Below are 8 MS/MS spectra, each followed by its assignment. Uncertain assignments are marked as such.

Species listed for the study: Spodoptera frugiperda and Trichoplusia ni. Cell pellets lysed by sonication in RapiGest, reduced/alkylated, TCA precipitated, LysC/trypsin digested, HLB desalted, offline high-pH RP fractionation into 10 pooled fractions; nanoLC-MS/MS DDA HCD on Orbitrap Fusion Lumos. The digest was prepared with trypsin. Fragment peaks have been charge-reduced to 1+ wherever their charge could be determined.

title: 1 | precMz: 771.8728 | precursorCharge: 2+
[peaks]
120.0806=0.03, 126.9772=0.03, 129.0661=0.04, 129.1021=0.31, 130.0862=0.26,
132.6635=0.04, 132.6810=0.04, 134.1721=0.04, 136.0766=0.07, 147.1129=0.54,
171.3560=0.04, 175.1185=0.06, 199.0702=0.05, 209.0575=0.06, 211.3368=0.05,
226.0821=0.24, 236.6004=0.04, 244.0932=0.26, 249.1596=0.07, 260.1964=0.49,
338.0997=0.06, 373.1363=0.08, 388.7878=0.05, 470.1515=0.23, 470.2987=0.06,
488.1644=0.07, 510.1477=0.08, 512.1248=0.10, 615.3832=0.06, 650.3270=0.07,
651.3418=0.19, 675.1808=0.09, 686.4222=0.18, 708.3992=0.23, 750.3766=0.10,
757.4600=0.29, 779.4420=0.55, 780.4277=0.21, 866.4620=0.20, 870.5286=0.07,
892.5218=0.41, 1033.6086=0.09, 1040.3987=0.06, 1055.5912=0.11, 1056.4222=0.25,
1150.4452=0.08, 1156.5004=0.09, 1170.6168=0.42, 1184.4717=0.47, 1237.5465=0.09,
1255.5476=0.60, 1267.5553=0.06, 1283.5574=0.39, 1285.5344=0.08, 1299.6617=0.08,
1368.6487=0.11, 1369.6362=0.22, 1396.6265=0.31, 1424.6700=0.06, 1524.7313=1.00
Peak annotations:
ion	m/z
y1 +K	147.1129
y2 +L	260.1964
y5 +QQV	615.3832
y6 +A	686.4222
y7 +A	757.4600
y8 +I	870.5286
y9 +Y	1033.6086
y10 +D[Cation:Na]	1170.6168
y11 +E	1299.6617
y11++	650.3270
b2 +EN	244.0932
b3 +E	373.1363
b4 +D[Cation:Na]	510.1477
b9	1056.4222
b10 +Q	1184.4717
b11 +V	1283.5574
b12 +L	1396.6265
y1-H2O	129.1021
y1-NH3	130.0862
y4-NH3	470.2987
b2-H2O	226.0821
a12	1368.6487
Y immonium	136.0766
Sequences that fit:
1. ENEDYIAAQQVLK with a sodium ion in place of a proton (+21.982 Da); the site is not settled: probable
Source protein: Tubulin-specific chaperone A (LOC113493776, A0A7E5VGZ7); Taxon: Trichoplusia ni

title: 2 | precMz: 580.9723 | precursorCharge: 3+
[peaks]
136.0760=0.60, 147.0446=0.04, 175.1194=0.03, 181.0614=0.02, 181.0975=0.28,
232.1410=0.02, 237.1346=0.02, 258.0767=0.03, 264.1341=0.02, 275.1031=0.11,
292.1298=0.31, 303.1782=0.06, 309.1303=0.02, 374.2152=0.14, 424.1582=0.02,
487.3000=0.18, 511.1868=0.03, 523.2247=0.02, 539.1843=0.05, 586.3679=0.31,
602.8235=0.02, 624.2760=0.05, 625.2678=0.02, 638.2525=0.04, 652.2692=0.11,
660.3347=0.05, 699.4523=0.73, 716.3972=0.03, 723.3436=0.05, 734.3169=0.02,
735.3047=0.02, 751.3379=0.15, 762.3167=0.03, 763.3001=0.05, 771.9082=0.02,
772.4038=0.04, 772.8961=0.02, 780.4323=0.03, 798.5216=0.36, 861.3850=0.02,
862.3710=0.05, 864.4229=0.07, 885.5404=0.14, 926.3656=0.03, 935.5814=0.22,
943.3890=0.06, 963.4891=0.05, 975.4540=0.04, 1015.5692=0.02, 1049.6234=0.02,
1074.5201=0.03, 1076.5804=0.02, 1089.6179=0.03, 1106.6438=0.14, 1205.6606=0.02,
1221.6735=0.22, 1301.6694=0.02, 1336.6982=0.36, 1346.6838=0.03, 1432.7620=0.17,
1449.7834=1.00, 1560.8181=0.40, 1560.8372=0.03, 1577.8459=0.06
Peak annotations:
ion	m/z
y1 +R	175.1194
y2 +G	232.1410
y3 +A	303.1782
y4 +A	374.2152
y5 +L	487.3000
y6 +V	586.3679
y7 +I	699.4523
y8 +V	798.5216
y9 +H	935.5814
y10 +N	1049.6234
y11 +G	1106.6438
y12 +N[Deamidated]	1221.6735
y13 +D	1336.6982
y14 +L	1449.7834
y15 +Q	1577.8459
b2 +YQ	292.1298
b8	943.3890
y11-NH3	1089.6179
y12-NH3++	602.8235
y13-NH3++	660.3347
y14-NH3	1432.7620
y14-H2O++	716.3972
y15-NH3	1560.8181
b2-NH3	275.1031
b8-NH3	926.3656
a2	264.1341
int. HV	237.1346
int. GNH	309.1303
int. N[Deamidated]GNH	424.1582
Y immonium	136.0760
Sequences that fit:
1. YQLDN[Deamidated]GNHVIVLAAGR: confident
PTMs: deamidation on N5; Precursor error: -0.2 ppm; Matched intensity: 78%; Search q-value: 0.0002; Source protein: Adenosylhomocysteinase (LOC113493478, A0A7E5VG48); Taxon: Trichoplusia ni

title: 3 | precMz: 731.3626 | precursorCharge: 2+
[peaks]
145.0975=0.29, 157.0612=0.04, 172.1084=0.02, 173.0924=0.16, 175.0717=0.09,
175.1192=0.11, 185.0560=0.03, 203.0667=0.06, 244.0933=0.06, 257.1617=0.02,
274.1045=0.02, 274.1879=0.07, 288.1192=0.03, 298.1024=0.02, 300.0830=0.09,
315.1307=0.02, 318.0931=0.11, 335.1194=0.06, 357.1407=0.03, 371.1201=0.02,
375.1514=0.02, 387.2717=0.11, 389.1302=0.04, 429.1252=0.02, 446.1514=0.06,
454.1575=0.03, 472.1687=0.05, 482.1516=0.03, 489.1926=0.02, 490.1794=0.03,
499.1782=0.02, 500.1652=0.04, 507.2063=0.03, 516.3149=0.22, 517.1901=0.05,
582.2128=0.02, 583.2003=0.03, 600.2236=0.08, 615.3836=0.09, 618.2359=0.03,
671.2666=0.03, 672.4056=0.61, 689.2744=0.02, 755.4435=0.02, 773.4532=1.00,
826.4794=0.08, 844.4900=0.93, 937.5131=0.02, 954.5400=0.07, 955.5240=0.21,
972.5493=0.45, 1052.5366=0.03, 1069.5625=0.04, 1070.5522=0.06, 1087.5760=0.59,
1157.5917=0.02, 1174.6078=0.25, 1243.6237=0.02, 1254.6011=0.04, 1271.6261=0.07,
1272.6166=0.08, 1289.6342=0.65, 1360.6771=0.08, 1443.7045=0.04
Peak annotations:
ion	m/z
y1 +R	175.1192
y2 +V	274.1879
y3 +I	387.2717
y4 +E	516.3149
y5 +V	615.3836
y6 +G	672.4056
y7 +T	773.4532
y8 +A	844.4900
y9 +Q	972.5493
y10 +D	1087.5760
y11 +S	1174.6078
y12 +N[Deamidated]	1289.6342
y13 +A	1360.6771
b2 +TA	173.0924
b3 +N[Deamidated]	288.1192
b4 +S	375.1514
b5 +D	490.1794
b6 +Q	618.2359
b7 +A	689.2744
y2-NH3	257.1617
y7-H2O	755.4435
y8-H2O	826.4794
y9-H2O	954.5400
y9-NH3	955.5240
y10-H2O	1069.5625
y10-NH3	1070.5522
y11-NH3	1157.5917
y12-H2O	1271.6261
y12-NH3	1272.6166
b4-H2O	357.1407
b5-H2O	472.1687
b6-H2O	600.2236
b7-H2O	671.2666
a2	145.0975
int. N[Deamidated]S-CO	175.0717
int. N[Deamidated]S-H2O	185.0560
int. N[Deamidated]S	203.0667
int. DQ	244.0933
int. AN[Deamidated]S	274.1045
int. N[Deamidated]SD-H2O	300.0830
int. DQA	315.1307
int. N[Deamidated]SD	318.0931
int. AN[Deamidated]SD	389.1302
int. N[Deamidated]SDQ	446.1514
Sequences that fit:
1. TAN[Deamidated]SDQATGVEIVR: confident
PTMs: deamidation on N3; Precursor error: -0.0 ppm; Matched intensity: 92%; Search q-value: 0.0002

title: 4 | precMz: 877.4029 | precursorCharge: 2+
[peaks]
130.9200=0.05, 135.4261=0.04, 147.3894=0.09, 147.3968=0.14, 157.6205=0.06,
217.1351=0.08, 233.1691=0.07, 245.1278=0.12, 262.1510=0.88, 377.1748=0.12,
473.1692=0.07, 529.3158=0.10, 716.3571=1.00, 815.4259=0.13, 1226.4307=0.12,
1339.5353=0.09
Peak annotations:
ion	m/z
y2 +SR	262.1510
y3 +N[Deamidated]	377.1748
y6 +PLE	716.3571
y7 +V	815.4259
y2-NH3	245.1278
Sequences that fit:
1. LTTTDM[Oxidation]EMVPLEN[Deamidated]SR: possible
2. LTTTDMEM[Oxidation]VPLEN[Deamidated]SR: unlikely
Source protein: Leucine-rich PPR motif-containing protein, mitochondrial (LOC113497831, A0A7E5VYJ3); Taxon: Trichoplusia ni

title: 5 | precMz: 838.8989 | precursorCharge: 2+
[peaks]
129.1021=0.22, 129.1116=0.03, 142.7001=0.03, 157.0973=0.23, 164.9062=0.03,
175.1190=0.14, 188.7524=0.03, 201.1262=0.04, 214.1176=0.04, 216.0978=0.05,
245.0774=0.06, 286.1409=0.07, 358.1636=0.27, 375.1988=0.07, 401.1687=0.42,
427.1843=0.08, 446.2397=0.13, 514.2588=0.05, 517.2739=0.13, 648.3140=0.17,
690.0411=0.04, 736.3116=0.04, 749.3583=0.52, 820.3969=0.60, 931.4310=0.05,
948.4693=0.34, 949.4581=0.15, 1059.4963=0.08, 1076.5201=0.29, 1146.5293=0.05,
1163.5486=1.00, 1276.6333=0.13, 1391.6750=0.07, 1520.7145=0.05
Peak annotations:
ion	m/z
y1 +R	175.1190
y3 +AE	375.1988
y4 +A	446.2397
y5 +A	517.2739
y6 +M	648.3140
y7 +T	749.3583
y8 +A	820.3969
y9 +Q	948.4693
y10 +Q	1076.5201
y11 +S	1163.5486
y12 +L	1276.6333
y13 +D	1391.6750
y14 +E	1520.7145
b1 +[Carbamyl]-I	157.0973
b2 +E	286.1409
b3 +D	401.1687
b4 +L	514.2588
y9-NH3	931.4310
y10-NH3	1059.4963
y11-NH3	1146.5293
a1	129.1021
int. AAA	214.1176
int. SQ	216.0978
int. ED	245.0774
int. EDL	358.1636
Sequences that fit:
1. [Carbamyl]-IEDLSQQATMAAAER: probable
PTMs: carbamylation on the N-terminus; Precursor error: -0.2 ppm; Matched intensity: 92%; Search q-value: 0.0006

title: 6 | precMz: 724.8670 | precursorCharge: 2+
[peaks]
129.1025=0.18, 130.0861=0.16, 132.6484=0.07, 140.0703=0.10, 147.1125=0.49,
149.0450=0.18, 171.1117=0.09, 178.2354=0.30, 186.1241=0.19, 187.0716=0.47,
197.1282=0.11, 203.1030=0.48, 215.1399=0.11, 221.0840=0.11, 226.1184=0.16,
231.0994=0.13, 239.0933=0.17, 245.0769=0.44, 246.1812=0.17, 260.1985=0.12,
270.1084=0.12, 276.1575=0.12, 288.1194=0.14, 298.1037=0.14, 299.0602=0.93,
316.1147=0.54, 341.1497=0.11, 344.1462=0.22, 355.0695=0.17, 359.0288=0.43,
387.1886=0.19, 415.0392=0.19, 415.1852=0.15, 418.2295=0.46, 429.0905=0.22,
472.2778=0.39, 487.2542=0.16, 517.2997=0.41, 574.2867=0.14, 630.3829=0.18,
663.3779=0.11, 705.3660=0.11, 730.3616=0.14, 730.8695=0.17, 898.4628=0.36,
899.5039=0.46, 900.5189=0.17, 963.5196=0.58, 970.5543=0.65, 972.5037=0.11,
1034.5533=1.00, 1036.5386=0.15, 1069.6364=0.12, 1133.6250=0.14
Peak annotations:
ion	m/z
y1 +K	147.1125
y2 +V	246.1812
y4 +GD	418.2295
y5 +V	517.2997
y6 +L	630.3829
y9 +SM[Oxidation]V	963.5196
y10 +A	1034.5533
y11 +V	1133.6250
b2 +AN[Deamidated]	187.0716
b3 +E	316.1147
b4 +V	415.1852
y1-H2O	129.1025
y1-NH3	130.0861
y10-CH4SO	970.5543
b3-H2O	298.1037
a3	288.1194
a4	387.1886
int. N[Deamidated]EV	344.1462
Sequences that fit:
1. AN[Deamidated]EVASM[Oxidation]VLVGDVK: confident
PTMs: deamidation on N2 and oxidation on M7; Precursor error: -2.3 ppm; Matched intensity: 45%; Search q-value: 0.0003

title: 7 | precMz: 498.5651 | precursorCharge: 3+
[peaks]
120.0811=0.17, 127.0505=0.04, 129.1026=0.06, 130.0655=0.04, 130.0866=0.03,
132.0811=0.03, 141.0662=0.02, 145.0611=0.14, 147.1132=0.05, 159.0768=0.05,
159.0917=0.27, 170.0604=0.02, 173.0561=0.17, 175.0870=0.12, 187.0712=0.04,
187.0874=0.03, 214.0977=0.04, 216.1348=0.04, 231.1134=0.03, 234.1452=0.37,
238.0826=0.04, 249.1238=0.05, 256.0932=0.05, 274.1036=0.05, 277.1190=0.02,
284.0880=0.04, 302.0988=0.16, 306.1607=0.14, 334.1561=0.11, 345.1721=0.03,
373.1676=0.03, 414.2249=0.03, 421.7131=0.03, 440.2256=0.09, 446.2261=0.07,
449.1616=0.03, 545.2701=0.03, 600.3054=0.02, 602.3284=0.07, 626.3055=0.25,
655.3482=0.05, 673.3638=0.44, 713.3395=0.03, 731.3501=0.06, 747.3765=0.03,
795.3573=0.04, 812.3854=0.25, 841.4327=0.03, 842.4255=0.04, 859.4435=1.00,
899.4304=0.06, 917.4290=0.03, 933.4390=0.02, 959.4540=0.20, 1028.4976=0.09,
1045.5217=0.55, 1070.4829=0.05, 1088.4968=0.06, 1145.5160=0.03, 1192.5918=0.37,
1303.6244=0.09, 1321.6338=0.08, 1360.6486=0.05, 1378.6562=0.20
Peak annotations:
ion	m/z
y1 +K	147.1132
y2 +S	234.1452
y3++ +D	175.0870
y4 +P	446.2261
y5 +R	602.3284
y6 +A	673.3638
y7 +W	859.4435
y8 +W	1045.5217
y9 +F	1192.5918
y10 +E	1321.6338
y11 +G	1378.6562
b2 +N[Deamidated]G	173.0561
b3 +E	302.0988
b9	1145.5160
y1-H2O	129.1026
y1-NH3	130.0866
y2-H2O	216.1348
y6-H2O	655.3482
y7-H2O	841.4327
y7-NH3++	421.7131
y8-NH3	1028.4976
y10-H2O	1303.6244
y11-H2O	1360.6486
b3-H2O	284.0880
a2	145.0611
a3	274.1036
int. GE-CO	159.0768
int. GE	187.0712
int. EF-CO	249.1238
int. EF	277.1190
int. FW-CO	306.1607
int. FW	334.1561
int. WW-CO	345.1721
int. WW	373.1676
int. WAR	414.2249
int. ARPD	440.2256
int. WWAR	600.3054
F immonium	120.0811
W immonium	159.0917
Sequences that fit:
1. N[Deamidated]GEFWWARPDSK: probable
PTMs: deamidation on N1; Precursor error: -0.0 ppm; Matched intensity: 78%; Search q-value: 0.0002

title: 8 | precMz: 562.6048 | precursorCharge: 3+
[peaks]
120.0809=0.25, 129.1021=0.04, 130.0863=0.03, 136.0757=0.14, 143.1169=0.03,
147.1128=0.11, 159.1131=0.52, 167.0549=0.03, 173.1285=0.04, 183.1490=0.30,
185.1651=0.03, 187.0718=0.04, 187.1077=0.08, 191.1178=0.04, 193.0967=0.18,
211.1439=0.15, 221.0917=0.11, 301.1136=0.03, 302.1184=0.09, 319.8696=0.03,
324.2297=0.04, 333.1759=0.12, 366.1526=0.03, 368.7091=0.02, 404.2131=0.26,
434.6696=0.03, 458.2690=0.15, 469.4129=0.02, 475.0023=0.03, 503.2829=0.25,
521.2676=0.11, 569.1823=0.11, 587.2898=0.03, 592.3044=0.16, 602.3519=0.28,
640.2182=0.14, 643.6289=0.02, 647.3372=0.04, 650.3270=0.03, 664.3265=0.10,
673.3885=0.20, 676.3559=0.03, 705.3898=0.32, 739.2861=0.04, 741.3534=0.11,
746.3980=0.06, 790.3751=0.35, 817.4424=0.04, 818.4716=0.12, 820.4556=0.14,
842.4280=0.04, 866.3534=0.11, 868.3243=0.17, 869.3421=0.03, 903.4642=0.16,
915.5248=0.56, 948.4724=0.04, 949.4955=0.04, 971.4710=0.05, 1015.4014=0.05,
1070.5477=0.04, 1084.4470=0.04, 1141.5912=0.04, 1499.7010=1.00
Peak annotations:
ion	m/z
y1 +K	147.1128
y3 +GE	333.1759
y4 +A	404.2131
y5 +V	503.2829
y6 +V	602.3519
y7 +A	673.3885
y8 +F	820.4556
y9 +E[Cation:Na]	971.4710
y10 +V	1070.5477
y11 +A	1141.5912
y13++ +GE	664.3265
y15 +GD	1499.7010
b2 +SV	187.1077
b9	866.3534
b11 +FA	1084.4470
y1-H2O	129.1021
y1-NH3	130.0863
y15-H2O++	741.3534
a2	159.1131
int. GE	187.0718
F immonium	120.0809
Sequences that fit:
1. SVGDGEAVEFAVVAGEK and a sodium ion in place of a proton (+21.982 Da), position not fixed by the fragments: probable